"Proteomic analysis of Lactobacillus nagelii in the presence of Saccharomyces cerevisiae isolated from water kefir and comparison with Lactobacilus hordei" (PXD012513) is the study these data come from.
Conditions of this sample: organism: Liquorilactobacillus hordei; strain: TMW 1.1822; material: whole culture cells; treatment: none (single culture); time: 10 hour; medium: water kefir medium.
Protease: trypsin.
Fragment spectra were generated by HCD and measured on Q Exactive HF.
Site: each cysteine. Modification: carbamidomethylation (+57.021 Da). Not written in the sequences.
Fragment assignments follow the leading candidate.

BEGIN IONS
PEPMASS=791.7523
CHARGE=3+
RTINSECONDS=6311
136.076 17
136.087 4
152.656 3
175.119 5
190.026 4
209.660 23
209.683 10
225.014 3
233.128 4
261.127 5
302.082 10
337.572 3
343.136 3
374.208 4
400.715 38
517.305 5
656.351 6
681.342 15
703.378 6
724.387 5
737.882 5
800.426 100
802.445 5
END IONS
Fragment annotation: 175.119 -> y1, 517.305 -> y5, 703.378 -> y7, 800.426 -> y8, 400.715 -> y8(2+), 261.127 -> b2, 681.342 -> b11(2+), 737.882 -> b12(2+), 233.128 -> a2, 374.208 -> int(M[+15.9949]LL), 136.076 -> imm(Y)
Proposed sequence: YPM[+15.9949]LLIDRVDELVPGESAIAR
Est. probability: 0.90
Alternative assignments: none
Theoretical neutral mass: 2372.2410 Da
Mass error: -2.5 ppm
Bond coverage: 7 of 20
From protein: 3-hydroxyacyl-[acyl-carrier-protein] dehydratase FabZ (fabZ, A0A3S6QN59)
Species: Liquorilactobacillus hordei
Observed mass: 2372.235 Da
Order not shown by the fragments: Y1-P2, M3-E11, G15-E16, S17-A20